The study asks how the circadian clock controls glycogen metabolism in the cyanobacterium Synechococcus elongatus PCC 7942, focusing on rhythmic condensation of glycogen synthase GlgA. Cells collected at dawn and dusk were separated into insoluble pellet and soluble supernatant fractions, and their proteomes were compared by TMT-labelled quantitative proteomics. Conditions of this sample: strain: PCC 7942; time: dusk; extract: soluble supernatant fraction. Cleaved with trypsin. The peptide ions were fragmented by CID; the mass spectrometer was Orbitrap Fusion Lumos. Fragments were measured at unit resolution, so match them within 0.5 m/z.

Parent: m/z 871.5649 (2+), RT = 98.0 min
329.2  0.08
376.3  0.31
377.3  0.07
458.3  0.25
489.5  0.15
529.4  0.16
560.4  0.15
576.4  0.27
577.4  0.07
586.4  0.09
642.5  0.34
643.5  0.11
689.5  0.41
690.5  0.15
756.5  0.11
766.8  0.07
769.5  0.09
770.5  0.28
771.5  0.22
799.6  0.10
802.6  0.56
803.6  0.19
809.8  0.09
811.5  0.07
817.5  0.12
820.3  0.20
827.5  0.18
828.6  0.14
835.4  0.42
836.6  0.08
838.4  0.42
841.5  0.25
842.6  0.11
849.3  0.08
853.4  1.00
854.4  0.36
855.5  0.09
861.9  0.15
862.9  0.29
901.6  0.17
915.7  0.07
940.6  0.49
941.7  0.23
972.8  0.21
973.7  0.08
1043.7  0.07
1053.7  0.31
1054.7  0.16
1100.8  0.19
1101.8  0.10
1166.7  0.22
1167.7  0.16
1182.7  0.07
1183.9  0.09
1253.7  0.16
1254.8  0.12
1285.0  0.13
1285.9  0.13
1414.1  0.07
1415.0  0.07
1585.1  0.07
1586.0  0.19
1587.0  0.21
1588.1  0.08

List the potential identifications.
(+229.16)-LDALQAVILSIK(+229.16)
Match probability: 99%

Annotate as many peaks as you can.
376.3	y1
377.3	y1 M+1
458.3	b2
489.5	y2
529.4	b3
576.4	y3
577.4	y3 M+1
642.5	b4
643.5	b4 M+1
689.5	y4
690.5	y4 M+1
770.5	b5
802.6	y5
803.6	y5 M+1
841.5	b6
842.6	b6 M+1
862.9	p-H2O++
901.6	y6
940.6	b7
941.7	b7 M+1
972.8	y7
973.7	y7 M+1
1053.7	b8
1054.7	b8 M+1
1100.8	y8
1101.8	y8 M+1
1166.7	b9
1167.7	b9 M+1
1253.7	b10
1254.8	b10 M+1
1285.0	y10
1285.9	y10 M+1

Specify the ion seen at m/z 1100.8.
The signal at m/z 1100.8 corresponds to y8, namely the last 8 residues (QAVILSIK), charge 1+.

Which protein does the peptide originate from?
Pleiotropic regulatory protein-like (Synpcc7942_0071, Q31S66), residues 240 to 251.

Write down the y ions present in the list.
y1, y2, y3, y4, y5, y6, y7, y8 and y10.